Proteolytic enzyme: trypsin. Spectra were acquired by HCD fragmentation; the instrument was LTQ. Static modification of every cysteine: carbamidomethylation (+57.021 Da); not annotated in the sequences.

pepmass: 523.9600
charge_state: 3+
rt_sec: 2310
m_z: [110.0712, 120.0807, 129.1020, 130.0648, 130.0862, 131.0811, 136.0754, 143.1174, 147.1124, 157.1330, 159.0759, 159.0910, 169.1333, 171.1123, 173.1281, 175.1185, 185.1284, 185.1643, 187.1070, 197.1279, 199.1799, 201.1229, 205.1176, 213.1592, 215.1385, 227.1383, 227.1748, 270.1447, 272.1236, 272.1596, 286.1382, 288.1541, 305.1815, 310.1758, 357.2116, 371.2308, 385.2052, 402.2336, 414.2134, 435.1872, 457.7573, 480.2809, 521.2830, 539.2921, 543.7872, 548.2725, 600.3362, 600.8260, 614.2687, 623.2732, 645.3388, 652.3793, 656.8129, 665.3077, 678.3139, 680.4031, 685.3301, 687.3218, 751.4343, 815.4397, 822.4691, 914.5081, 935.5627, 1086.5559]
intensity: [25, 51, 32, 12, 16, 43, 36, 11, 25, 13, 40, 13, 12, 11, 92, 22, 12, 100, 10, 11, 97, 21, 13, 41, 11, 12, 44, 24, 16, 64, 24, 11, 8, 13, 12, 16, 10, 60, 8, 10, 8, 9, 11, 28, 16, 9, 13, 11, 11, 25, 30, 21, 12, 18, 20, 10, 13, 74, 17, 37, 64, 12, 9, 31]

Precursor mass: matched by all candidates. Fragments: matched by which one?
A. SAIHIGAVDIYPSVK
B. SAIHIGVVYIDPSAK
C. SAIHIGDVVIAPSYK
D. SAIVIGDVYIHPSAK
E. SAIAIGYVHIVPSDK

Option D.

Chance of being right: 0.99
Peak identities: y1 at 147.1124, y3 at 305.1815, y4 at 402.2336, y5 at 539.2921, y6 at 652.3793, y7 at 815.4397, y8 at 914.5081, y8++ at 457.7573, y10 at 1086.5559, y10++ at 543.7872, b2 at 159.0759, b3 at 272.1596, b4 at 371.2308, y1-H2O at 129.1020, y1-NH3 at 130.0862, y2-NH3 at 201.1229, y3-NH3 at 288.1541, y4-NH3 at 385.2052, y5-H2O at 521.2830, a2 at 131.0811, internal-GDV at 272.1236, internal-IGD at 286.1382, internal-YIH at 414.2134, internal-GDVY at 435.1872, imm. H at 110.0712, imm. Y at 136.0754